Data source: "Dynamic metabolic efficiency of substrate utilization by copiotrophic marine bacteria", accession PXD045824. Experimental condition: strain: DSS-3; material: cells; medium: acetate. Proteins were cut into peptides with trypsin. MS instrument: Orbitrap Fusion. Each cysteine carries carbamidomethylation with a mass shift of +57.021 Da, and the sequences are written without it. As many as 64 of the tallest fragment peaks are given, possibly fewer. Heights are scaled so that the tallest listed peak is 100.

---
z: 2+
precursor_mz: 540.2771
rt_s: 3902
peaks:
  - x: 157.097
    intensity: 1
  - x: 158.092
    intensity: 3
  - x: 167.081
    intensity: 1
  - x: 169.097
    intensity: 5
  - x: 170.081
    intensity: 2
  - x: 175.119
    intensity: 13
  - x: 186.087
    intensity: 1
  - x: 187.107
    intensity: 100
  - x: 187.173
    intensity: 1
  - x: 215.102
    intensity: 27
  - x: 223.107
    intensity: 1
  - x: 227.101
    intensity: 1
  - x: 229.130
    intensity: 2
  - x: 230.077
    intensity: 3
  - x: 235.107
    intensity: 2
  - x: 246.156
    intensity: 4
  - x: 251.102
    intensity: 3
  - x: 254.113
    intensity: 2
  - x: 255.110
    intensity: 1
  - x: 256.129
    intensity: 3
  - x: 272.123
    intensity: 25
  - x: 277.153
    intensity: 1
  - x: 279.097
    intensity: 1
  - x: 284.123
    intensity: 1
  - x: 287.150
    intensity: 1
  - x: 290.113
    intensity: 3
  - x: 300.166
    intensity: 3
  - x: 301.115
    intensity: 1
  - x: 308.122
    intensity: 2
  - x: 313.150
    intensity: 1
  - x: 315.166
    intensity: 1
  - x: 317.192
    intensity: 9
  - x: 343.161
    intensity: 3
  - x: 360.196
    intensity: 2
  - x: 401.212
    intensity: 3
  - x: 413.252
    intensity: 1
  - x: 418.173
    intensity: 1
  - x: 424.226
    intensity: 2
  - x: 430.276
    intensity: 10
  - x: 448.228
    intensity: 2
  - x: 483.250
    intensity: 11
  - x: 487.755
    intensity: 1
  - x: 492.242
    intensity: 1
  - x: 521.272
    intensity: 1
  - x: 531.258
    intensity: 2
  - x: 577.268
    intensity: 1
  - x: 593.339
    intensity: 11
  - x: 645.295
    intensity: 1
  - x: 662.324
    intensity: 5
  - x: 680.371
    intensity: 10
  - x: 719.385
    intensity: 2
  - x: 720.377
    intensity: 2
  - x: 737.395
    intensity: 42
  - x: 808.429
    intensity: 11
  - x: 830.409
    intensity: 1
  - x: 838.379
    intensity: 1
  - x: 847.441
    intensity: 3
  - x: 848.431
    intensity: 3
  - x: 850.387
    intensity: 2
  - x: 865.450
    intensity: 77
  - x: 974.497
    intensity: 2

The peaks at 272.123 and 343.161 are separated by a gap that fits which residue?
The match is alanine (A): gap 71.038, residue mass 71.037.

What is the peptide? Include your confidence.
DVGAGSYLAAR
ID confidence: near certain

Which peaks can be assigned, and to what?
157.10 internal VG, 158.09 y1-NH3, 175.12 y1, 186.09 internal GAG, 187.11 a2, 215.10 b2, 223.11 internal SY-CO, 229.13 y2-NH3, 246.16 y2, 251.10 internal SY, 254.11 b3-H2O, 272.12 b3, 277.15 internal YL, 290.11 internal GSY-H2O, 300.17 y3-NH3, 308.12 internal GSY, 315.17 a4, 317.19 y3, 343.16 b4, 360.20 y7-H2O++, 413.25 y4-NH3, 424.23 y9-H2O++, 430.28 y4, 593.34 y5, 680.37 y6, 719.39 y7-H2O, 737.40 y7, 808.43 y8, 847.44 y9-H2O, 848.43 y9-NH3, 865.45 y9

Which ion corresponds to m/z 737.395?
Ion: y7. m/z: 737.395. Corresponds to the last 7 residues (GSYLAAR), charge 1+.

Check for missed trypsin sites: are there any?
There are none.

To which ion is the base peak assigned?
Peak at m/z 187.107, assigned a2: the first 2 residues (DV), charge 1+, minus CO.

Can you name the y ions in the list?
y1, y2, y3, y4, y5, y6, y7, y8 and y9.